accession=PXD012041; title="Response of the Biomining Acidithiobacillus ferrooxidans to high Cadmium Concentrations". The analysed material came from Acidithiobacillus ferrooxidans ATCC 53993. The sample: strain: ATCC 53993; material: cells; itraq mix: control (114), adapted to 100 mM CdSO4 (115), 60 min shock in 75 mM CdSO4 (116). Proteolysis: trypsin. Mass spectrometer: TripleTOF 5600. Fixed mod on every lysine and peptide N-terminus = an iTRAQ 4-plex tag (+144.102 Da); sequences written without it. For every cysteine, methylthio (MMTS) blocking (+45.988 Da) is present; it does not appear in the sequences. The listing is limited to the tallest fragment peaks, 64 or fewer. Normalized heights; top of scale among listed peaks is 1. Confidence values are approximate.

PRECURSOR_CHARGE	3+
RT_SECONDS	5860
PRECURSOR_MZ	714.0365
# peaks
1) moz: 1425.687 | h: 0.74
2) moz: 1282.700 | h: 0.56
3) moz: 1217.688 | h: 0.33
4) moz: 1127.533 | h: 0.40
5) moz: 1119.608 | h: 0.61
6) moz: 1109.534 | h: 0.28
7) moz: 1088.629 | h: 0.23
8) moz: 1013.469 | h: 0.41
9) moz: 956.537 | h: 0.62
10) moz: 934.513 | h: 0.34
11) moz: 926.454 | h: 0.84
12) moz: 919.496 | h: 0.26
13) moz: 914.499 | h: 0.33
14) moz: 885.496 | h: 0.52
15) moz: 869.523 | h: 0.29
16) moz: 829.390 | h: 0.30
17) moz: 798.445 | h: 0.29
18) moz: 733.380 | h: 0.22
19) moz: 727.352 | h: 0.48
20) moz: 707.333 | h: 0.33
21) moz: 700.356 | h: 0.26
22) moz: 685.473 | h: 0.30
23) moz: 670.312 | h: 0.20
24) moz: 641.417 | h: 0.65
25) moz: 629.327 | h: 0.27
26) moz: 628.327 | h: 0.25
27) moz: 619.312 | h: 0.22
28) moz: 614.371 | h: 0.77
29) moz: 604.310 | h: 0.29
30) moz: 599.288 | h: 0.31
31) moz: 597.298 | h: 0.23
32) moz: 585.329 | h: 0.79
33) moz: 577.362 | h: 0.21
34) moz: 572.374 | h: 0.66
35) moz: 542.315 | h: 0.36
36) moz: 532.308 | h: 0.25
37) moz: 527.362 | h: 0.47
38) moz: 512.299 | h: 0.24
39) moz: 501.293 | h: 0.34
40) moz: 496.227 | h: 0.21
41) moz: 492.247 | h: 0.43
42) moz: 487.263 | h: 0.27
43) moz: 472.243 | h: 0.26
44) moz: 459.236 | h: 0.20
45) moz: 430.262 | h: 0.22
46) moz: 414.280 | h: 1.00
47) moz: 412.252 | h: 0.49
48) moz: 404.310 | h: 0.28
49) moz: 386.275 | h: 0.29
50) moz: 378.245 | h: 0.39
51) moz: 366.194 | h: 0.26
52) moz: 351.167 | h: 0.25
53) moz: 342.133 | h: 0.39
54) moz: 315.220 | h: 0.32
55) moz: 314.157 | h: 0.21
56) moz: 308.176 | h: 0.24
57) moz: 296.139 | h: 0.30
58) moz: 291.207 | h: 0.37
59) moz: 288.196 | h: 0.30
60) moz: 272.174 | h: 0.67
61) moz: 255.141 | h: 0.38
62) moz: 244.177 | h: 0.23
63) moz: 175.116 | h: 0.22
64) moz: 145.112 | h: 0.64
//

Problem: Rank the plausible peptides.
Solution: VAVINASDVNSPEDLAEPR
Match confidence: 99%

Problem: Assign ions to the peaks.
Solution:
y1	175.116
y2	272.174
y4	472.243
y5	585.329
y6	700.356
y7	829.390
y8	926.454
y9	1013.469
y10	1127.533
b1	244.177
b2	315.220
b3	414.280
b4	527.362
b5	641.417
b8	914.499
y2-NH3	255.141
y10-H2O	1109.534

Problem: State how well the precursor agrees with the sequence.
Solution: From the calculated m/z, 714.0383, an error of -2.5 ppm follows.

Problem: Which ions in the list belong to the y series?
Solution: y1, y2, y4, y5, y6, y7, y8, y9 and y10.

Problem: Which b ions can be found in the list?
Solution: b1, b2, b3, b4, b5 and b8.